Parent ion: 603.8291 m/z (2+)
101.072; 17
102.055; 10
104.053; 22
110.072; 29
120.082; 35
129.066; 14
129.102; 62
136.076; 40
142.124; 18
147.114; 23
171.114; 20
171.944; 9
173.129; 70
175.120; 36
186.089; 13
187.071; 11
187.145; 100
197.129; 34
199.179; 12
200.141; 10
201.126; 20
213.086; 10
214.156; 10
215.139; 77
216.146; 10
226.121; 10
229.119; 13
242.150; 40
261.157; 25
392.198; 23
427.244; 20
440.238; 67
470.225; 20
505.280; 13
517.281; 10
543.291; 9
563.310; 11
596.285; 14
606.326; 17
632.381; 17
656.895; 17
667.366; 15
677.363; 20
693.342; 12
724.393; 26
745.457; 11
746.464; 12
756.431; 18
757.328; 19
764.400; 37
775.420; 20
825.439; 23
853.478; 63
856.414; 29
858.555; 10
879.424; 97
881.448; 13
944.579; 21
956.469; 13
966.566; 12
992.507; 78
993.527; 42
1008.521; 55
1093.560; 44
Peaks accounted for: 147.114 = y1+ +K, 261.157 = y2+ +N, 392.198 = y3+ +M, 505.280 = y4+ +L, 606.326 = y5+ +T, 677.363 = y6+ +A, 764.400 = y7+ +S, 879.424 = y8+ +D, 992.507 = y9+ +I, 1093.560 = y10+ +T, 215.139 = b2+ +IT, 129.102 = y1-H2O+, 197.129 = b2-H2O+, 187.145 = a2+, 104.053 = M immonium
Possible peptides:
* ITIDSATLMNK [99%]
Mods: none | Elemental formula: C51H91N13O18S | Calculated mass: 1205.6326 Da | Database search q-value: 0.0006 | Measured neutral mass: 1205.644 Da | Order not shown by the fragments: none
Probably co-isolated: YPHMDIVMTGNIGAHR (3+), giving 175.120 = y1+, 440.238 = y4+, 667.366 = y6+, 825.439 = y8+, 956.469 = y9+

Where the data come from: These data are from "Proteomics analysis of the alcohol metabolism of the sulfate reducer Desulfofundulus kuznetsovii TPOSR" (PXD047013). The sample was prepared from Desulfofundulus sp. TPOSR. Recorded for this sample: strain: TPOSR (DSM 110707); genome: GCF_011393055.1; material: cells; treatment: lactate (20 mM) as electron donor; time: mid-exponential phase. Peptides were produced with trypsin as the protease. Instrument and fragmentation method: Orbitrap Exploris 480, HCD.